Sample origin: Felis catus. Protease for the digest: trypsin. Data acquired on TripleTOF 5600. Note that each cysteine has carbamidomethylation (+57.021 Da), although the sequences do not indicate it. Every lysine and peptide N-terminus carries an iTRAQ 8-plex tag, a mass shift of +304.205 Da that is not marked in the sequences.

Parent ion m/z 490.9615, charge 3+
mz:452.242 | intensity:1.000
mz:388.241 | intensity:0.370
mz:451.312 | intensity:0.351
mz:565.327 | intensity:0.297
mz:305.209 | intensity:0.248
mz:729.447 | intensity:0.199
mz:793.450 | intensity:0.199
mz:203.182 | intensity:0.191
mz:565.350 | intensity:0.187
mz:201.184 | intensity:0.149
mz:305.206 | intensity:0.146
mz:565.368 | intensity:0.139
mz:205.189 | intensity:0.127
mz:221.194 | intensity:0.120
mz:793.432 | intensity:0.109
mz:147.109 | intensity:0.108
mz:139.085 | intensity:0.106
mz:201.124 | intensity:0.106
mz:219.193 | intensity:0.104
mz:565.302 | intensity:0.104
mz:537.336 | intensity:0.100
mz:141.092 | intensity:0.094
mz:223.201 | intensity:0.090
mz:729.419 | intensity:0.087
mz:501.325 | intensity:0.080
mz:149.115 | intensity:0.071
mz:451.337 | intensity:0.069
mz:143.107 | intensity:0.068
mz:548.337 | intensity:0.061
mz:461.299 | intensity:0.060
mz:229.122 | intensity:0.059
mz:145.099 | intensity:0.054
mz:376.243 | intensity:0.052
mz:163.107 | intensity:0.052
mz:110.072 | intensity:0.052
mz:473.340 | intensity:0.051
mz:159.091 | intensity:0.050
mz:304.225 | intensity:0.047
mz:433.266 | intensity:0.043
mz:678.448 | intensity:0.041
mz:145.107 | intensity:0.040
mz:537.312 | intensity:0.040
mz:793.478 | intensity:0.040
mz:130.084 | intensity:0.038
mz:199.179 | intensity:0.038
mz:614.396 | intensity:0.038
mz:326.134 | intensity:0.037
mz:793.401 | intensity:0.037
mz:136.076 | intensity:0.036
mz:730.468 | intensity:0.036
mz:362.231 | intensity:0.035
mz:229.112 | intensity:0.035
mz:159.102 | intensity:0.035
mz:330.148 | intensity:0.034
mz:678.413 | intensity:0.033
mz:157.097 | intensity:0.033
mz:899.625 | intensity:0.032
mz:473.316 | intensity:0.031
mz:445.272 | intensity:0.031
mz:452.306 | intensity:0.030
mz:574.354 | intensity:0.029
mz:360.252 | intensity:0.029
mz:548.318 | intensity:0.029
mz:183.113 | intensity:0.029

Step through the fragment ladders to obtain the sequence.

The 3+ precursor ion, m/z 490.9615, has neutral mass 1469.863 Da.

y ions in order from the C-terminus, measured from water plus a proton (19.018):
y1 451.312: +432.294 = K(+304.21)
y2 565.368: +114.056 = N
y3 678.448: +113.080 = L/I
y4 793.478: +115.030 = D
The gap from the last y ion to the whole peptide (MH+) is 677.39, which corresponds to a stretch that the mass alone does not identify

Reading the b ions from the N-terminus, with a proton (1.007) as the start:
b1 452.242: +451.235 = M(+15.99) with the terminal +304.21
b2 565.327: +113.085 = L/I
b3 678.413: +113.086 = L/I
b4 793.450: +115.037 = D
The whole peptide (MH+ - H2O) lies 659.41 above the last b ion, matching a stretch that the mass alone does not identify

Result: M(ox)LLDLNK, 1469.874 Da (calculated). These steps cannot tell L from I.

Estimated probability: 99%
Peak assignments: y4-H2O 2+ (388.241); y5-NH3 2+ (445.272); y1 (451.312); b1 (452.242); y6-H2O 2+ (501.325); a2 (537.336); y2-NH3 (548.337); b2 (565.327); y2 (565.368); b3 (678.413); y3 (678.448); b4-CH4SO (729.447); b4 (793.450); y4 (793.478)